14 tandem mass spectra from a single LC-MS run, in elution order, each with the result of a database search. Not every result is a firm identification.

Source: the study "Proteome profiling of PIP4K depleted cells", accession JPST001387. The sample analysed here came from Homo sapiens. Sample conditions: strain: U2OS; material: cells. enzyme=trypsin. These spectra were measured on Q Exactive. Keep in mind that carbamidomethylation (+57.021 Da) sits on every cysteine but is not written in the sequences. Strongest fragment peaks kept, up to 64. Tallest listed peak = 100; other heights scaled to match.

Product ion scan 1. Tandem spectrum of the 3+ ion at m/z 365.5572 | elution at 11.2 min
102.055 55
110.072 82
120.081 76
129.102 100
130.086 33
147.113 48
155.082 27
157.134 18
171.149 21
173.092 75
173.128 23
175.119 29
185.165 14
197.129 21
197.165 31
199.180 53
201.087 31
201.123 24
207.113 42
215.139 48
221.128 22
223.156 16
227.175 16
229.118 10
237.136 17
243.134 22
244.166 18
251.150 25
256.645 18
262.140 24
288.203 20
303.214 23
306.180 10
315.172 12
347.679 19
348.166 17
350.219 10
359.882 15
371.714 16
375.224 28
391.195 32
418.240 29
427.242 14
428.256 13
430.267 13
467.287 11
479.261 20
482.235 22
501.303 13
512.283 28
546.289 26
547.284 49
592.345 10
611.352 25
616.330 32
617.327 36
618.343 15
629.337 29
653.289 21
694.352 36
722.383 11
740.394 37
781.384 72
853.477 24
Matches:
- KILEVHIDK - 0.99
PTMs: none
Bond coverage: 7 of 8
Observed mass: 1093.650 Da
What each peak is: 102.055 imm(E) | 110.072 imm(H) | 129.102 y1-H2O | 130.086 y1-NH3 | 147.113 y1 | 256.645 y4++ | 262.140 y2 | 306.180 y5++ | 350.219 int VHI | 359.882 parent-NH3+++ | 375.224 y3 | 418.240 y7-H2O++ | 427.242 y7++ | 467.287 b4-NH3 | 479.261 int LEVH | 512.283 y4 | 611.352 y5 | 722.383 y6-H2O | 740.394 y6 | 853.477 y7

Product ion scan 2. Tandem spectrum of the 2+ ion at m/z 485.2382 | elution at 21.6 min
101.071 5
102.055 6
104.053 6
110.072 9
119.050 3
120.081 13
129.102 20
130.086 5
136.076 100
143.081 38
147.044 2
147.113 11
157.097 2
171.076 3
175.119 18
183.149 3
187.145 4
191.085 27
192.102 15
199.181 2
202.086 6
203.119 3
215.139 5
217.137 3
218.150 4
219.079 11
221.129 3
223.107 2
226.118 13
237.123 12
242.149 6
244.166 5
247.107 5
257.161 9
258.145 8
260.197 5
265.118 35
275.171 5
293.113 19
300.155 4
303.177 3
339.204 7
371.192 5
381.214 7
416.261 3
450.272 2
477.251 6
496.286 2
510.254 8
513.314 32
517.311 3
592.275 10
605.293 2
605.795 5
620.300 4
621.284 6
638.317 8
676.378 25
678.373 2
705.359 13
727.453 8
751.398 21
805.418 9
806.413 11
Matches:
- YTIDAMQK - 0.99
PTMs: none
Bond coverage: 6 of 7
Observed mass: 968.462 Da
What each peak is: 101.071 imm(Q) | 104.053 imm(M) | 129.102 y1-H2O | 130.086 y1-NH3 | 136.076 imm(Y) | 147.113 y1 | 237.123 a2 | 247.107 b2-H2O | 257.161 y2-H2O | 258.145 y2-NH3 | 265.118 b2 | 275.171 y2 | 300.155 int IDA | 477.251 y4 | 592.275 y5 | 705.359 y6 | 806.413 y7

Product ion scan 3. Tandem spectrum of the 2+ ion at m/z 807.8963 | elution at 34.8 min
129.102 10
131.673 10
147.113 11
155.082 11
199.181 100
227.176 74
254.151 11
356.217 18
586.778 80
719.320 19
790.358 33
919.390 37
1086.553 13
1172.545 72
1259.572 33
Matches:
- LLESPGVEAGEGEAEK - 0.90
PTMs: none
Bond coverage: 7 of 15
Observed mass: 1613.778 Da
What each peak is: 129.102 y1-H2O | 147.113 y1 | 155.082 int PG | 199.181 a2 | 227.176 b2 | 254.151 int PGV | 356.217 b3 | 586.778 y12++ | 719.320 y7 | 790.358 y8 | 919.390 y9 | 1172.545 y12 | 1259.572 y13

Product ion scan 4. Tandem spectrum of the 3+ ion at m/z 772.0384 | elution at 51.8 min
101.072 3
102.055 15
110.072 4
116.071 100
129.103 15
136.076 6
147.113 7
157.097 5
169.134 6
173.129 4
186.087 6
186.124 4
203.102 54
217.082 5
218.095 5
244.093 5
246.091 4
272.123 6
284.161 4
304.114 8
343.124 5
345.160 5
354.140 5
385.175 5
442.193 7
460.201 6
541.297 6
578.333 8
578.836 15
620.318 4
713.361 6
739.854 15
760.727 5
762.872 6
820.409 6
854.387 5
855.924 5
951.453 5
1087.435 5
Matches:
- VGDSTPVSEKPVSAAVDANASESP - 0.90
PTMs: none
Bond coverage: 8 of 23
Observed mass: 2313.093 Da
What each peak is: 102.055 imm(E) | 116.071 y1 | 129.103 a2 | 157.097 b2 | 186.087 int AN | 203.102 y2 | 217.082 int SE | 272.123 b3 | 284.161 int PVS | 304.114 int DST | 442.193 b5-H2O | 460.201 b5 | 541.297 int PVSEK | 713.361 b15++ | 820.409 b17++ | 854.387 b9-H2O | 855.924 b18++

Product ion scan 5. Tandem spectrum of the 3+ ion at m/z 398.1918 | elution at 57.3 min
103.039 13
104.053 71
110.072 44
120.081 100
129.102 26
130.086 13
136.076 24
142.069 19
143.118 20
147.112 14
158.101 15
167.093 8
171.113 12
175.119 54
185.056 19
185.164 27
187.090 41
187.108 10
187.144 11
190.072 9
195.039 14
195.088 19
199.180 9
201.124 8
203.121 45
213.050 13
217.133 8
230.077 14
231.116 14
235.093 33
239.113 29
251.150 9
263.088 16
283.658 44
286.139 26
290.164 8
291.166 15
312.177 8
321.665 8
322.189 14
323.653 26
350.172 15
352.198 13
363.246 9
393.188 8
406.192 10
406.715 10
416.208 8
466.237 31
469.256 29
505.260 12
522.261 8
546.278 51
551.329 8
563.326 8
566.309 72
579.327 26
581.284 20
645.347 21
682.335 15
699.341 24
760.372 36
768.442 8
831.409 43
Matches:
- MMVADVFSHR - 0.99
PTMs: none
Bond coverage: 7 of 9
Observed mass: 1191.554 Da
What each peak is: 104.053 imm(M) | 110.072 imm(H) | 120.081 imm(F) | 175.119 y1 | 235.093 a2 | 263.088 b2 | 286.139 int VAD | 312.177 y2 | 416.208 y7++ | 522.261 y9-H2O++ | 546.278 y4 | 645.347 y5 | 760.372 y6 | 831.409 y7

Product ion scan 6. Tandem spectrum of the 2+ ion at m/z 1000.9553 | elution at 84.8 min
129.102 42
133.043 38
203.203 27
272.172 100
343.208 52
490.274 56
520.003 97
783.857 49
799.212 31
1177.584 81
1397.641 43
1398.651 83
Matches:
- LDCSQGYTEENTIFAPR - 0.90
PTMs: only the fixed ones
Bond coverage: 4 of 16
Observed mass: 1999.896 Da
What each peak is: 133.043 imm(C(cam)) | 272.172 y2 | 343.208 y3 | 490.274 y4 | 1177.584 y10

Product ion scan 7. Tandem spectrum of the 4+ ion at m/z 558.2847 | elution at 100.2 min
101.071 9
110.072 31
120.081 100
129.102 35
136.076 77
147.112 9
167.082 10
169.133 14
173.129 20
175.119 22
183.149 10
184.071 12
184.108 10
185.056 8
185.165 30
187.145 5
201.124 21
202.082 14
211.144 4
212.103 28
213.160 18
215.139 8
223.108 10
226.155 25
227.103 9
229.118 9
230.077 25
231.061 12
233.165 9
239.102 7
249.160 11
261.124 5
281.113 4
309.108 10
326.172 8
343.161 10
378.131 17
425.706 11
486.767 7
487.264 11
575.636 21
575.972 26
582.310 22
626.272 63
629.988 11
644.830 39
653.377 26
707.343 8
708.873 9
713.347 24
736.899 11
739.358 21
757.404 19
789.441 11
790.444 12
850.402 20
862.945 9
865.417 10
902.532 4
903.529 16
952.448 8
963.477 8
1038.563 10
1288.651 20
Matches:
- NDLYPNPKPEVLHMIYMR - 0.99
PTMs: none
Bond coverage: 10 of 17
Observed mass: 2229.110 Da
What each peak is: 110.072 imm(H) | 136.076 imm(Y) | 175.119 y1 | 202.082 a2 | 230.077 b2 | 326.172 int PEV | 343.161 b3 | 425.706 y6++ | 575.636 y14+++ | 575.972 y14+++ M+1 | 582.310 y4 | 629.988 y15+++ | 644.830 y10++ | 708.873 y11++ | 713.347 y5 | 757.404 y12++ | 850.402 y6 | 862.945 y14++ | 1288.651 y10

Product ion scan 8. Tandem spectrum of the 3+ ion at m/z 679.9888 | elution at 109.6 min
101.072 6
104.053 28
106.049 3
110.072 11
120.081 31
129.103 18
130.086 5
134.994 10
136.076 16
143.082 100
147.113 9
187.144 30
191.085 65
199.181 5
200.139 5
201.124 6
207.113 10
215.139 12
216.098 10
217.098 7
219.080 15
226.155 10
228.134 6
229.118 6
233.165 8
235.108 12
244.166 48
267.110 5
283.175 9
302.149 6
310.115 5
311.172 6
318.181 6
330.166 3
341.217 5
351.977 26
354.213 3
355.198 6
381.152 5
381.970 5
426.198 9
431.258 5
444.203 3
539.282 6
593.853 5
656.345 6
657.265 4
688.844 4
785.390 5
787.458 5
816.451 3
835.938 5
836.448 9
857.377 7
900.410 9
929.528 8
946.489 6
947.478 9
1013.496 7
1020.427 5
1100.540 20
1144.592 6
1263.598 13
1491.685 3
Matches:
- SMGGTLDLYSIDEHFQPK - 0.99
PTMs: none
Bond coverage: 11 of 17
Observed mass: 2036.945 Da
What each peak is: 101.072 imm(Q) | 104.053 imm(M) | 110.072 imm(H) | 120.081 imm(F) | 129.103 y1-H2O | 130.086 y1-NH3 | 136.076 imm(Y) | 147.113 y1 | 187.144 int TL-CO | 191.085 a2 | 201.124 int SI | 215.139 int TL | 216.098 int GGT | 219.080 b2 | 226.155 y2-H2O | 229.118 int LD | 244.166 y2 | 267.110 int EH | 330.166 int TLD | 354.213 y3-H2O | 355.198 y3-NH3 | 656.345 y5 | 688.844 y11++ | 785.390 y6 | 900.410 y7 | 1013.496 y8 | 1100.540 y9 | 1263.598 y10 | 1491.685 y12

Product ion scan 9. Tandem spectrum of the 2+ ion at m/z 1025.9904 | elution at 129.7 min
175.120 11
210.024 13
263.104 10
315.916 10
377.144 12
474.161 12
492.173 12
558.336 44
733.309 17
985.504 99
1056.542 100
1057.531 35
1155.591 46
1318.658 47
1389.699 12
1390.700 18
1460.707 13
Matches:
- DFGGDVAAYVAPTNDLNGVR - 0.99
PTMs: none
Bond coverage: 10 of 19
Observed mass: 2049.966 Da
What each peak is: 175.120 y1 | 263.104 b2 | 377.144 b4 | 474.161 b5-H2O | 492.173 b5 | 558.336 y5 | 733.309 b8 | 985.504 y9 | 1056.542 y10 | 1155.591 y11 | 1318.658 y12 | 1389.699 y13 | 1390.700 y13 M+1

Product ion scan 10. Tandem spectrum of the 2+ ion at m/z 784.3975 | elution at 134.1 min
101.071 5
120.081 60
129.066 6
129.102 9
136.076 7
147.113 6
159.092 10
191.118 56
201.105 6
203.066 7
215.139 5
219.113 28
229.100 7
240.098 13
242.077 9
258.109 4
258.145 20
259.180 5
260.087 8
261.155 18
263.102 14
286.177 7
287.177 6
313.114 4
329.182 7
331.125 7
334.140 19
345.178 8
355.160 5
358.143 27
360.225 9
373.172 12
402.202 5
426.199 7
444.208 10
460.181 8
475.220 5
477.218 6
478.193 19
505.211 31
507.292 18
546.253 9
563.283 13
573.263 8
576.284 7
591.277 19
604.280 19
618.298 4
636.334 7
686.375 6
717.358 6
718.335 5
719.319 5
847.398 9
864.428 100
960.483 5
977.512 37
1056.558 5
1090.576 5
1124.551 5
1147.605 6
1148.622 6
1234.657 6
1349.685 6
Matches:
- AFDSGIIPMEFVNK - 0.99
PTMs: none
Bond coverage: 10 of 13
Observed mass: 1566.780 Da
What each peak is: 120.081 imm(F) | 129.102 y1-H2O | 147.113 y1 | 191.118 a2 | 201.105 int PM-CO | 203.066 int DS | 219.113 b2 | 229.100 int PM | 242.077 int DSG-H2O | 258.145 int SGI | 260.087 int DSG | 261.155 y2 | 263.102 int FD | 334.140 b3 | 358.143 int PME | 360.225 y3 | 373.172 int DSGI | 460.181 b5-H2O | 478.193 b5 | 505.211 int PMEF | 507.292 y4 | 563.283 a6 | 573.263 b6-H2O | 591.277 b6 | 604.280 int PMEFV | 636.334 y5 | 847.398 y7-NH3 | 864.428 y7 | 960.483 y8-NH3 | 977.512 y8 | 1234.657 y11 | 1349.685 y12

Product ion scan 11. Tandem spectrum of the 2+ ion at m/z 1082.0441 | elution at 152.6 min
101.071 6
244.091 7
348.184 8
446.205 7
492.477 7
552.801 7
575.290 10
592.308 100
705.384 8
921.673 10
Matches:
- TSQDFLFSQLQYLPFSNK - 0.60
Observed mass: 2162.074 Da
What each peak is: 101.071 imm(Q) | 244.091 int QD | 348.184 y3 | 446.205 int PFSN | 575.290 y5-NH3 | 592.308 y5 | 705.384 y6

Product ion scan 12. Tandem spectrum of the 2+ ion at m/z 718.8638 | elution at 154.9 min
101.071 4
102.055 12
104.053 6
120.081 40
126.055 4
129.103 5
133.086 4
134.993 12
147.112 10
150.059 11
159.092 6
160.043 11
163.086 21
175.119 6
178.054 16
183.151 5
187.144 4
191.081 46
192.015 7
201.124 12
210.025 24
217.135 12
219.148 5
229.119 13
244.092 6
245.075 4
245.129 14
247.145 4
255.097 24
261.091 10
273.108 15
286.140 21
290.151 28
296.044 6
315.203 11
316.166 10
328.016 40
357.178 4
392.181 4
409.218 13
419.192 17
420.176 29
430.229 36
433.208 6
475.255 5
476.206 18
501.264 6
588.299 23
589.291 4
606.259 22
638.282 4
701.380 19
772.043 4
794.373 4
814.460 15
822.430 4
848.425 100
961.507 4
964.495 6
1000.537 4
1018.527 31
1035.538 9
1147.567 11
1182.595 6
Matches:
- STETGIAVEMRSR - 0.75
Observed mass: 1435.713 Da
What each peak is: 102.055 imm(E) | 104.053 imm(M) | 175.119 y1 | 245.129 y2-NH3 | 476.206 b5 | 501.264 y9-NH3++ | 588.299 b11++ | 589.291 b6 | 848.425 y7 | 961.507 y8 | 1000.537 y9-H2O | 1018.527 y9

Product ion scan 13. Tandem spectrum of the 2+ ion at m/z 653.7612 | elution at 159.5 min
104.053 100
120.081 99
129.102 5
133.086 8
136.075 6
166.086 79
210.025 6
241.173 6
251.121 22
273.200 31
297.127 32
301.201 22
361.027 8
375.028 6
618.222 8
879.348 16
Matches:
- FMEDGLEGMMF - 0.90
PTMs: none
Bond coverage: 3 of 10
Observed mass: 1305.508 Da
What each peak is: 104.053 imm(M) | 120.081 imm(F) | 166.086 y1 | 251.121 a2 | 297.127 y2 | 879.348 b8

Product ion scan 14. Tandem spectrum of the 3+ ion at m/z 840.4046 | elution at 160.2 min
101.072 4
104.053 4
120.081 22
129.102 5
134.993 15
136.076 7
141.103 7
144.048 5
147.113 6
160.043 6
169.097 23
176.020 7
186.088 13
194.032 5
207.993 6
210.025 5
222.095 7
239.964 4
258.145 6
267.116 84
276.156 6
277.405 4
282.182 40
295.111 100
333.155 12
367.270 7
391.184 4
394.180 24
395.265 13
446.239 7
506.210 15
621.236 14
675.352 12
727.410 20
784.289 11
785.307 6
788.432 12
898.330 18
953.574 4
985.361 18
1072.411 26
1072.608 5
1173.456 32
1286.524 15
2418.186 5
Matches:
- MYVPALIFGQLLTSSNYDDDEK - 0.99
PTMs: none
Bond coverage: 15 of 21
Observed mass: 2518.192 Da
What each peak is: 101.072 imm(Q) | 104.053 imm(M) | 120.081 imm(F) | 129.102 y1-H2O | 136.076 imm(Y) | 141.103 int PA-CO | 147.113 y1 | 169.097 int PA | 186.088 int GQ | 258.145 y2-H2O | 267.116 a2 | 276.156 y2 | 282.182 int PAL | 295.111 b2 | 333.155 int FGQ | 391.184 y3 | 394.180 b3 | 395.265 int PALI | 446.239 int IFGQ | 506.210 y4 | 621.236 y5 | 675.352 b6 | 784.289 y6 | 788.432 b7 | 898.330 y7 | 985.361 y8 | 1072.411 y9 | 1173.456 y10 | 1286.524 y11